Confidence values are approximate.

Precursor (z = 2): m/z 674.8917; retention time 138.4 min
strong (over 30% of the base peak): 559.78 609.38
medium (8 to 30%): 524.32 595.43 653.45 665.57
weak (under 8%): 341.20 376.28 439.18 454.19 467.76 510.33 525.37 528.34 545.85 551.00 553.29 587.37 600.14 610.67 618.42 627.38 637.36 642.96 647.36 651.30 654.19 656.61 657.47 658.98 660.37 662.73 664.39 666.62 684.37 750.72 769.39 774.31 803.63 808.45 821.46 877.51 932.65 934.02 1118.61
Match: (tmt)-AVQHPDGLAVL (99%)
Elemental formula: C58[13C]4H102N15[15N]O17; Share of listed intensity explained: 74%; Bonds covered: 7 of 10; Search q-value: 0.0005; Precursor neutral mass: 1347.769 Da; Peptide ends: one end was not made by the enzyme
Assignments:
684.37 y7+
528.34 b3+ +(tmt)-AVQ
665.57 b4+ +H
877.51 b6+ +PD
467.76 b7++ +G
524.32 b8++ +L
559.78 b9++ +A
609.38 b10++ +V
510.33 b3-H2O+
647.36 b4-H2O+
666.62 b4+ isotope

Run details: Origin (species): Rattus norvegicus. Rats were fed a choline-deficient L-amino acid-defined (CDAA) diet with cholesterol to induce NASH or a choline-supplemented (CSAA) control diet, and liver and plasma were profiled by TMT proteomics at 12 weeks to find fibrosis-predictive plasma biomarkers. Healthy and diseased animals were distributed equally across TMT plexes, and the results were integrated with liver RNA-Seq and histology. The sample: strain: Han Wistar (RjHan:WI); time: 12 weeks on diet; diet: CDAA and CSAA animals mixed in one TMT plex. Peptides were produced with trypsin as the protease. Instrument: Orbitrap Fusion Lumos, CID. Low-resolution MS/MS; allow 0.5 m/z on fragment masses.